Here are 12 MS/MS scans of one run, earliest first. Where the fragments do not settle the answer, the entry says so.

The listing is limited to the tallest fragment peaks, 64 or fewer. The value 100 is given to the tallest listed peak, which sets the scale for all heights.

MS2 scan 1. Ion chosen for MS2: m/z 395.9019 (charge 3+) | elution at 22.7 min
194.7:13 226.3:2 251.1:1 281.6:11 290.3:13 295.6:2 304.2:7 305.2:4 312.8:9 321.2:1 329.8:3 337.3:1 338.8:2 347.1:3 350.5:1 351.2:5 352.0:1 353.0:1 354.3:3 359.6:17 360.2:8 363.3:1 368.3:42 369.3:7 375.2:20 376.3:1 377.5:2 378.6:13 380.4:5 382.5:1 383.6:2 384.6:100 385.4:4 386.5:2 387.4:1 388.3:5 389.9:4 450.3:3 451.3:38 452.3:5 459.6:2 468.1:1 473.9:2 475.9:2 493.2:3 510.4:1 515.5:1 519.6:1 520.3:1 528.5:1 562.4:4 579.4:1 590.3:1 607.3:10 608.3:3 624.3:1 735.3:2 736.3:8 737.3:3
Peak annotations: 451.3 = y1 +K(tmtpro) | 290.3 = y2++ +Q | 380.4 = b3 +LHE | 493.2 = b4 +L | 607.3 = b5 +N | 304.2 = b5++ | 368.3 = b6++ +Q | 562.4 = y2-NH3 | 359.6 = b6-H2O++ or b6-NH3++ | 452.3 = y1 13C | 608.3 = b5 13C
Top hit: LHELNQK(tmtpro)
Posterior probability: 0.95
PTMs: a TMTpro tag on K7 | Residues the ladder does not order: L1-E3

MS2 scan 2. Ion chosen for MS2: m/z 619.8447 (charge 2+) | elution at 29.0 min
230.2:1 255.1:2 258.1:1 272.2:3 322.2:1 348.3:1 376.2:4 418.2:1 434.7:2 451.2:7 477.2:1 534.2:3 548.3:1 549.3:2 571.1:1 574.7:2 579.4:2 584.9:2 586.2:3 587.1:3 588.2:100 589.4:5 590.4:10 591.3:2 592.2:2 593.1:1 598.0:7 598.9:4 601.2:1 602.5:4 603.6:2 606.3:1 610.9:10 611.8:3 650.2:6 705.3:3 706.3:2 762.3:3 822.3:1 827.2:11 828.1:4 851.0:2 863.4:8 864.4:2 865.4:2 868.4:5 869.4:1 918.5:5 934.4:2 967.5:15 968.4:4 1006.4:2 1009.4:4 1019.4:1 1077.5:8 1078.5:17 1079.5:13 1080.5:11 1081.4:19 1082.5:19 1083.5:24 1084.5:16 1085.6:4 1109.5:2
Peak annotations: 272.2 = y2 +PR | 762.3 = y7 | 863.4 = y8 +T | 376.2 = b1 +(tmtpro)-A | 868.4 = b6 | 967.5 = b7 +V | 255.1 = y2-NH3 | 610.9 = precursor-H2O++ | 864.4 = y8 13C | 869.4 = b6 13C | 968.4 = b7 13C
Top hit: (tmtpro)-ATGGNYVPR
Posterior probability: 0.90
PTMs: a TMTpro tag on the N-terminus | Residues the ladder does not order: G3-Y6, P8-R9

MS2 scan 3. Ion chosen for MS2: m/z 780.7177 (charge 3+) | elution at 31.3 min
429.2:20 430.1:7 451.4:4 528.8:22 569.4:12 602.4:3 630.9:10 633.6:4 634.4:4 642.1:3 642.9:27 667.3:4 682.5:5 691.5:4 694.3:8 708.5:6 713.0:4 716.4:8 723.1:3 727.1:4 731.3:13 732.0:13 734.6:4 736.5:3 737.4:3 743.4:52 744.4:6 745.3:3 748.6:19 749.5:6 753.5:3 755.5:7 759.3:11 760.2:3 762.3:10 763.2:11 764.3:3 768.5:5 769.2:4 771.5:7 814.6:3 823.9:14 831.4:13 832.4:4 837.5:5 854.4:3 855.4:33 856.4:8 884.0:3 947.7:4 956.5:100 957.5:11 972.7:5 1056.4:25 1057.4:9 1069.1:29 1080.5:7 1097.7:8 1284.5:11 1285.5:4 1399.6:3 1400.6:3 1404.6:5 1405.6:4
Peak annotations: 429.2 = y4 | 694.3 = y7 +PPA | 831.4 = y8 +H | 1056.4 = y10 +PQ | 528.8 = y10++ | 602.4 = y11++ +M(ox) | 630.9 = y12++ +G | 743.4 = y14++ +PQ | 667.3 = b3 +(tmtpro)-YAQ | 768.5 = b4 +T | 855.4 = b5 +S | 1080.5 = b7 +PQ | 569.4 = b8++ +G | 1284.5 = b9 +M(ox) | 642.9 = b9++ | 691.5 = b10++ +P | 755.5 = b11++ +Q | 823.9 = b12++ +H | 956.5 = b15++ +PPA | 1069.1 = b17++ +PQ | 1097.7 = b18++ +G | 430.1 = y4 13C | 832.4 = y8 13C | 856.4 = b5 13C | 1057.4 = y10 13C | 1285.5 = b9 13C
Top hit: (tmtpro)-YAQTSPQGM(ox)PQHPPAPQGQ
Posterior probability: 0.99
PTMs: a TMTpro tag on the N-terminus and oxidation on M9 | Residues the ladder does not order: Y1-Q3, P6-Q7, P13-A15, P16-Q17

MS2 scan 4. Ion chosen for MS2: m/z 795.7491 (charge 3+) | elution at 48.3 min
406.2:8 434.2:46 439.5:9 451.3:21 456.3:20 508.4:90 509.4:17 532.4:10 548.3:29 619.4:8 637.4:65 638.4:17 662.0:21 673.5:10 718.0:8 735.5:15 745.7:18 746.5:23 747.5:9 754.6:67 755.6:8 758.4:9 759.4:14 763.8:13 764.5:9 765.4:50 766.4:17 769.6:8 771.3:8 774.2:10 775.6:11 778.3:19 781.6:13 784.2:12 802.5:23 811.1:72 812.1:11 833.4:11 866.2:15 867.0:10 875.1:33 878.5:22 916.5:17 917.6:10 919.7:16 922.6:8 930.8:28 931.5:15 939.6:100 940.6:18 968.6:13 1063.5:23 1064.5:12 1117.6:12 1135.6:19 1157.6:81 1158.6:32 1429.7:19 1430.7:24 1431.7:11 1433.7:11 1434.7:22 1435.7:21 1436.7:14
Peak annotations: 451.3 = y1 +K(tmtpro) | 508.4 = y2 +G | 637.4 = y3 +E | 765.4 = y4 +Q | 878.5 = y5 +L | 662.0 = y9++ | 735.5 = y10++ +F | 919.7 = y13++ +PR(cit)N | 434.2 = b1 +(tmtpro)-E | 548.3 = b2 +N | 916.5 = b5 +PR(cit)N | 1063.5 = b6 +F | 532.4 = b6++ | 754.6 = b10++ | 811.1 = b11++ +L | 875.1 = b12++ +Q | 939.6 = b13++ +E | 619.4 = y3-H2O | 406.2 = a1 | 509.4 = y2 13C | 638.4 = y3 13C | 766.4 = y4 13C | 917.6 = b5 13C | 1064.5 = b6 13C
Top hit: (tmtpro)-ENPR(cit)NFSDNQLQEGK(tmtpro)
Posterior probability: 0.80
Alternatives: (tmtpro)-ENPRN(deam)FSDNQLQEGK(tmtpro) (0.10)
Too few site-determining ions to place the modification firmly.

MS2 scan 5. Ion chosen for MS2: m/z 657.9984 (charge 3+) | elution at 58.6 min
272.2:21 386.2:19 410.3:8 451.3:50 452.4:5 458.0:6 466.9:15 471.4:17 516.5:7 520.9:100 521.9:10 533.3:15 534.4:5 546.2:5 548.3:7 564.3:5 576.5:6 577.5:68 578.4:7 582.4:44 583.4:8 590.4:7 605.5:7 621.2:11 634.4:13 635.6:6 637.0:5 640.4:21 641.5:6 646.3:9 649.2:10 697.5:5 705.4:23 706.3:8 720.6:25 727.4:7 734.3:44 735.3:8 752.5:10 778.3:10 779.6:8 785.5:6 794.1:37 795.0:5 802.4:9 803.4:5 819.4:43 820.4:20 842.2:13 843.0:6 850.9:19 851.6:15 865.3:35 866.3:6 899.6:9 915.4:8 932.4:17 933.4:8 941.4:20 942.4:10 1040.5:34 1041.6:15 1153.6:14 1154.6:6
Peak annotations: 272.2 = y2 +PR | 386.2 = y3 +N | 533.3 = y4 +F | 590.4 = y5 +G | 705.4 = y6 +N(deam) | 819.4 = y7 +N | 410.3 = y7++ | 932.4 = y8 +L | 466.9 = y8++ | 516.5 = y9++ +V | 778.3 = b4 | 941.4 = b5 +Y | 471.4 = b5++ | 1040.5 = b6 +V | 520.9 = b6++ | 1153.6 = b7 +L | 577.5 = b7++ | 634.4 = b8++ +N | 720.6 = b10++ +N(deam)G | 794.1 = b11++ +F | 850.9 = b12++ +N | 899.6 = b13++ +P | 802.4 = y7-NH3 | 915.4 = y8-NH3 | 646.3 = b3-NH3 or y11-H2O++ | 706.3 = y6 13C | 803.4 = y7-NH3 13C | 820.4 = y7 13C | 933.4 = y8 13C | 942.4 = b5 13C | 1041.6 = b6 13C | 1154.6 = b7 13C
Top hit: (tmtpro)-QETDYVLNN(deam)GFNPR
Posterior probability: 0.40
Alternatives: something else (0.60)

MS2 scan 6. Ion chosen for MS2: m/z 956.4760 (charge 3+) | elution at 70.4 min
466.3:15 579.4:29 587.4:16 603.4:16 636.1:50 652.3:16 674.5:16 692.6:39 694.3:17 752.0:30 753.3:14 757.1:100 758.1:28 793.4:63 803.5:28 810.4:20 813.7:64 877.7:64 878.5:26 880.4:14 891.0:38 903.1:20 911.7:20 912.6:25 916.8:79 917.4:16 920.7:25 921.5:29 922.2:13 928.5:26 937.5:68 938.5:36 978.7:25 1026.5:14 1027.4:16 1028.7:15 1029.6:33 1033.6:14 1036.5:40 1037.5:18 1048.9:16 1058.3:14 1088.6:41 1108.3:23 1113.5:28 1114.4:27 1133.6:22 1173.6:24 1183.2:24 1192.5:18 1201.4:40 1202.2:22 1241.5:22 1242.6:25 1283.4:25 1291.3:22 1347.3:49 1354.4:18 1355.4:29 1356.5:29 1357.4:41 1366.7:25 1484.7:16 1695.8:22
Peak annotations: 466.3 = y3 +YQR | 652.3 = y4 +W | 753.3 = y5 +T | 810.4 = y6 +G | 1026.5 = y8 +DT | 1113.5 = y9 +S | 1242.6 = y10 +Q(deam) | 1484.7 = y12 +EI | 920.7 = y15++ +ELI | 1028.7 = b6 | 579.4 = b7++ +E | 636.1 = b8++ +L | 692.6 = b9++ +I | 757.1 = b10++ +E | 813.7 = b11++ +I | 877.7 = b12++ +Q(deam) | 921.5 = b13++ +S | 1029.6 = b15++ +DT | 1058.3 = b16++ +G | 1201.4 = b18++ +TW | 1283.4 = b19++ +Y | 1347.3 = b20++ +Q | 1033.6 = y17-H2O++ | 1366.7 = b9-NH3
Top hit: (tmtpro)-TIHQEDELIEIQ(deam)SDTGTWYQR
Posterior probability: 0.90
PTMs: a TMTpro tag on the N-terminus and deamidation on Q12 | Residues the ladder does not order: T1-D6, D14-T15

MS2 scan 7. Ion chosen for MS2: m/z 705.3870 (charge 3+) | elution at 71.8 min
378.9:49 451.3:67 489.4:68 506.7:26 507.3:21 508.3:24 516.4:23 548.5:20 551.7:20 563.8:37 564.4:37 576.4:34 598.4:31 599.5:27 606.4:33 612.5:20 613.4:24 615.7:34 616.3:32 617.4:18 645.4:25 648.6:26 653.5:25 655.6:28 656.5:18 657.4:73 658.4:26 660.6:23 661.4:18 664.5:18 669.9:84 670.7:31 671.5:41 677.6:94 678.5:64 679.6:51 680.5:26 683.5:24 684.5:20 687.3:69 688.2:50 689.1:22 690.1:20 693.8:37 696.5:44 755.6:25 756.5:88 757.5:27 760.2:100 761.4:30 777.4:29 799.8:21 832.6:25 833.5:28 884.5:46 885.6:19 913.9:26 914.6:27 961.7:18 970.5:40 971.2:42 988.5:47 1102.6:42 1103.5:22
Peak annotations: 516.4 = y4 | 645.4 = y5 +E | 988.5 = y8 +N(deam)LD | 1102.6 = y9 +N | 551.7 = y9++ | 615.7 = y10++ +Q | 489.4 = b2 +(tmtpro)-AL | 657.4 = b4 +PA | 756.5 = b5 +V | 884.5 = b6 +Q | 563.8 = b8++ +QN | 970.5 = b15++ | 612.5 = b9-H2O++ | 961.7 = b15-H2O++ | 658.4 = b4 13C | 757.5 = b5 13C | 885.6 = b6 13C | 1103.5 = y9 13C
Top hit: (tmtpro)-ALPAVQQNN(deam)LDEDLIR
Posterior probability: 0.75
Alternatives: (tmtpro)-ALPAVQQN(deam)NLDEDLIR (0.15)
Too few site-determining ions to place the modification firmly.

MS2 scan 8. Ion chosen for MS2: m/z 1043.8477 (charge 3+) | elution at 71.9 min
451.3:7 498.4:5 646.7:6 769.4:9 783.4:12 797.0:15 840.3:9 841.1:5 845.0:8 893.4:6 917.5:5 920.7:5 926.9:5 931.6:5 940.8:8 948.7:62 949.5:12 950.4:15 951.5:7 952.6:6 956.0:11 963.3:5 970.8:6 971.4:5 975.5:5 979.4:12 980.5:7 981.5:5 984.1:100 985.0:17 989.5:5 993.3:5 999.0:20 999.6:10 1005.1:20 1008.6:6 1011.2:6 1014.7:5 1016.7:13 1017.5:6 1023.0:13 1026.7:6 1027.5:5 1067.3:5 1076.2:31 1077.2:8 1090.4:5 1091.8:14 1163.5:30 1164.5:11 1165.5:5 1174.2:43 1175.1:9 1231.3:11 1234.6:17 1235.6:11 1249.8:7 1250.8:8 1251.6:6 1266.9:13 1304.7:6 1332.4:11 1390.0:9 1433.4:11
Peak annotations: 783.4 = y7 | 979.4 = y9 +PV | 1163.5 = y11 +PS | 1234.6 = y12 +A | 498.4 = b3++ +(tmtpro)-EK(tmtpro)E | 797.0 = b9++ | 840.3 = b10++ +S | 948.7 = b12++ +SE | 984.1 = b13++ +A | 1076.2 = b15++ +PS | 1174.2 = b17++ +PV | 1231.3 = b18++ +N | 1266.9 = b19++ +A | 1332.4 = b20++ +M | 1390.0 = b21++ +N(deam) | 1433.4 = b22++ +S | 980.5 = y9 13C | 1164.5 = y11 13C | 1235.6 = y12 13C
Top hit: (tmtpro)-EK(tmtpro)EPAEGNESSEAPSPVNAMN(deam)SFV
Posterior probability: 0.75
Alternatives: (tmtpro)-EK(tmtpro)EPAEGNESSEAPSPVN(deam)AMNSFV (0.20)
Too few site-determining ions to place the modification firmly.

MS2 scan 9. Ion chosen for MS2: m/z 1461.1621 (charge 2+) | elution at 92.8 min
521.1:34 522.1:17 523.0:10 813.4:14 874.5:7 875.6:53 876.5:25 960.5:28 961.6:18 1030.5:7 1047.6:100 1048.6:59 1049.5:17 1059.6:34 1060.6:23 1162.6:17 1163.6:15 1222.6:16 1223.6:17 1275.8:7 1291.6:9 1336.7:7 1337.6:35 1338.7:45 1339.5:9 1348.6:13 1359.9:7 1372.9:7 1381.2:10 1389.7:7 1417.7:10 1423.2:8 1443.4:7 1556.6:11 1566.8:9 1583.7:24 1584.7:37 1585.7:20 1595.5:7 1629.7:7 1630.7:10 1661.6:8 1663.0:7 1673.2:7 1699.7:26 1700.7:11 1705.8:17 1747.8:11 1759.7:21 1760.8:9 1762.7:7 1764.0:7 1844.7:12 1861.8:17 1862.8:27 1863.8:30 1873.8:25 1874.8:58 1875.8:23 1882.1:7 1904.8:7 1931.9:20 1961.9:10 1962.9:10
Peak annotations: 875.6 = y7 | 1047.6 = y9 +GD | 1162.6 = y10 +D | 1291.6 = y11 +E | 1583.7 = y13 +EY | 1861.8 = y15 +YD | 813.4 = b4 | 960.5 = b5 +F | 1059.6 = b6 +V | 1222.6 = b7 +Y | 1337.6 = b8 +D | 1629.7 = b10 +EY | 1873.8 = b12 +ED | 1030.5 = y9-NH3 | 1566.8 = y13-NH3 | 1844.7 = y15-NH3 | 876.5 = y7 13C | 961.6 = b5 13C | 1048.6 = y9 13C | 1060.6 = b6 13C | 1163.6 = y10 13C
Top hit: (tmtpro)-DETYFVYDEYEDGDLSSWINR selected as M+1
Posterior probability: 0.85
Alternatives: something else (0.15)
PTMs: a TMTpro tag on the N-terminus | Residues the ladder does not order: D1-Y4, E9-Y10, G13-D14, L15-R21

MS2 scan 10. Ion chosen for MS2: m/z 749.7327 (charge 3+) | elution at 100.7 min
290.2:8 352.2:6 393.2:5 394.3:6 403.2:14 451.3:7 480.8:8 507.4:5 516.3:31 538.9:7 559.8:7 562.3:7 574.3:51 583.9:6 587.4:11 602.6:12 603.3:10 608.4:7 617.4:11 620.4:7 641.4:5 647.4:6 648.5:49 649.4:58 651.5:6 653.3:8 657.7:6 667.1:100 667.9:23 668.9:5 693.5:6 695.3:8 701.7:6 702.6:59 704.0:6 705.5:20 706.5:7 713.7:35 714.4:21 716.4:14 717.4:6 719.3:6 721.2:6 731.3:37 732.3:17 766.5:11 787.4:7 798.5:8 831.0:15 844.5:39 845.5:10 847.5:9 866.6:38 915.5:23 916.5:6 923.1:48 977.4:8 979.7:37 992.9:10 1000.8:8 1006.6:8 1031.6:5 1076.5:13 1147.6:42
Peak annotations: 290.2 = y2 +DR | 403.2 = y3 +L | 516.3 = y4 +L | 587.4 = y5 +A | 716.4 = y6 +E | 787.4 = y7 +A | 394.3 = y7++ | 844.5 = y8 +G | 603.3 = b3 +(tmtpro)-INA | 847.5 = b5 +DE | 480.8 = b6++ +L | 1031.6 = b7 +A | 617.4 = b9++ +SD | 667.1 = b10++ +V | 702.6 = b11++ +A | 731.3 = b12++ +G | 766.5 = b13++ +A | 831.0 = b14++ +E | 866.6 = b15++ +A | 923.1 = b16++ +L | 979.7 = b17++ +L | 608.4 = b9-H2O++ | 693.5 = b11-H2O++ | 915.5 = y9 or y18++ | 717.4 = y6 13C | 845.5 = y8 13C
Top hit: (tmtpro)-INADELASDVAGAEALLDR
Posterior probability: 0.90
PTMs: a TMTpro tag on the N-terminus | Residues the ladder does not order: I1-A3, D4-E5, S8-D9, D18-R19

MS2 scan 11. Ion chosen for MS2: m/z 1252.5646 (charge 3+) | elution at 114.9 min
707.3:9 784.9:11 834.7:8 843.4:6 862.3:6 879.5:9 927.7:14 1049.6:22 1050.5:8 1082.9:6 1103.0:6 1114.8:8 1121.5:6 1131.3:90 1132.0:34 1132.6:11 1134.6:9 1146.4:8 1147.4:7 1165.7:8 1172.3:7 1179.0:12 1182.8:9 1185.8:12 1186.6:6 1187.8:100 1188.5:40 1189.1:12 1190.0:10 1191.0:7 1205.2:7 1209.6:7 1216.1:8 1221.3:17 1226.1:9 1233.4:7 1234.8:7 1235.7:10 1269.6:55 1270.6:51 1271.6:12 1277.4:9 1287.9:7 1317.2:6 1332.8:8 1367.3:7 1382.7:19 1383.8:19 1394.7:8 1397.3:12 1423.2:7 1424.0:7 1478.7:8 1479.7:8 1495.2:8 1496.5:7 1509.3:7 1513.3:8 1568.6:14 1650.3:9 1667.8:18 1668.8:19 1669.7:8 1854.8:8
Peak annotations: 1269.6 = y12 | 1382.7 = y13 +I | 1568.6 = b11 | 784.9 = b11++ | 1667.8 = b12 +V | 1049.6 = b16++ | 1131.3 = b17++ +Y | 1187.8 = b18++ +L | 1478.7 = y14-NH3 | 1270.6 = y12 13C | 1383.8 = y13 13C | 1479.7 = y14-NH3 13C | 1668.8 = b12 13C
Top hit: (tmtpro)-ALMDEEDMDDVVDADEYLIPQQGFFSSPSTS
Posterior probability: 0.60
Alternatives: something else (0.40)

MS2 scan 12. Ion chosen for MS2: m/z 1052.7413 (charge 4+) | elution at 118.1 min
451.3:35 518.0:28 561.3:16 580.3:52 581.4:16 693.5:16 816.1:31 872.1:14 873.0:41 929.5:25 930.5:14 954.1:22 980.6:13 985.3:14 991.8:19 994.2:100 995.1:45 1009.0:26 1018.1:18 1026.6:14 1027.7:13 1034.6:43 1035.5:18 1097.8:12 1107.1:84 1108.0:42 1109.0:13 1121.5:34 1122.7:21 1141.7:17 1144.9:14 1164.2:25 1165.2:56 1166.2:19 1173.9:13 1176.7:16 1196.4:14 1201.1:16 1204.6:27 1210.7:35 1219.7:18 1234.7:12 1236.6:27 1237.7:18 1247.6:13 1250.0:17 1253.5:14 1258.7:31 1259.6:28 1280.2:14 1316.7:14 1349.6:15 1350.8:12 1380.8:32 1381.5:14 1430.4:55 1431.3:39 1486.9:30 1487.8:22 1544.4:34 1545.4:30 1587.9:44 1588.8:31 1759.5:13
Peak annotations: 451.3 = y1 +K(tmtpro) | 580.3 = y2 +E | 693.5 = y3 +L | 1034.6 = y6 +PED | 518.0 = y6++ | 1121.5 = y7 +S | 561.3 = y7++ | 1236.6 = y8 +D | 1349.6 = y9 +L | 816.1 = b10++ | 929.5 = b12++ +LN | 994.2 = b13++ +E | 1107.1 = b15++ +IL | 1258.7 = b18++ +N(deam)GM | 1380.8 = b20++ +DE | 1430.4 = b21++ +V | 1486.9 = b22++ +L | 1544.4 = b23++ +D | 1587.9 = b24++ +S | 1250.0 = b18-NH3++ or b18-H2O++ | 581.4 = y2 13C | 1035.5 = y6 13C | 1122.7 = y7 13C | 1237.7 = y8 13C | 1350.8 = y9 13C
Top hit: (tmtpro)-EHFC(cam)DYTEDELNEILN(deam)GMDEVLDSPEDLEK(tmtpro)
Posterior probability: 0.90
PTMs: a TMTpro tag on the N-terminus, carbamidomethylation on C4, deamidation on N16 and a TMTpro tag on K30 | Residues the ladder does not order: E1-E10, L11-N12, N16-M18, D19-E20, P25-D27

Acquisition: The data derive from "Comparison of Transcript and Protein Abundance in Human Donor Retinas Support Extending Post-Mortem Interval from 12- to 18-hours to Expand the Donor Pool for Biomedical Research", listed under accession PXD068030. Source species: Homo sapiens. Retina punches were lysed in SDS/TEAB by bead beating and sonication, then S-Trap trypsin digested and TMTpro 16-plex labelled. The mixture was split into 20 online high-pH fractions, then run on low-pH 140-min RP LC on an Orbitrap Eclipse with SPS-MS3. The sample: material: retina (macular punch inferior to fovea); mixed in multiplex: post-mortem interval 12 h and 18 h, 7 donors; fraction: high pH fraction 20% acetonitrile. Proteins were proteolysed with trypsin. Fragmentation was carried out by CID, with Orbitrap Eclipse as the instrument. Fragment m/z values are accurate only to about 0.5.